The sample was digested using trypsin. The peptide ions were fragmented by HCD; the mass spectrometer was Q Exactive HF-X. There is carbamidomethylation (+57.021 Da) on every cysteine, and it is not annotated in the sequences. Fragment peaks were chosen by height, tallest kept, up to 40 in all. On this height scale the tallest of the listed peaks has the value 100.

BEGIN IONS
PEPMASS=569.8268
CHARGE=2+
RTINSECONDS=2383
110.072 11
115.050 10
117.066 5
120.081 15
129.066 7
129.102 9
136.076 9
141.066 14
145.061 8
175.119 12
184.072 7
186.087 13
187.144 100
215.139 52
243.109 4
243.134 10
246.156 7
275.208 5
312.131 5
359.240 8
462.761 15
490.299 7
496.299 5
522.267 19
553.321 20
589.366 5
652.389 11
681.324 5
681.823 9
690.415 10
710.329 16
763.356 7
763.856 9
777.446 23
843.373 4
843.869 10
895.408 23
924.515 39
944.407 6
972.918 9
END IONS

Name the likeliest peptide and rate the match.
TLFSTVTNKK (secure, 99%)

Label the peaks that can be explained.
275.208 y2 +KK, 490.299 y4 +TN, 589.366 y5 +V, 690.415 y6 +T, 777.446 y7 +S, 924.515 y8 +F, 462.761 y8++, 215.139 b2 +TL, 129.102 y1-H2O, 187.144 a2, 120.081 immonium F

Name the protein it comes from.
UDP-glucose 6-dehydrogenase (A0A0F7SRR8), residues 326 to 335.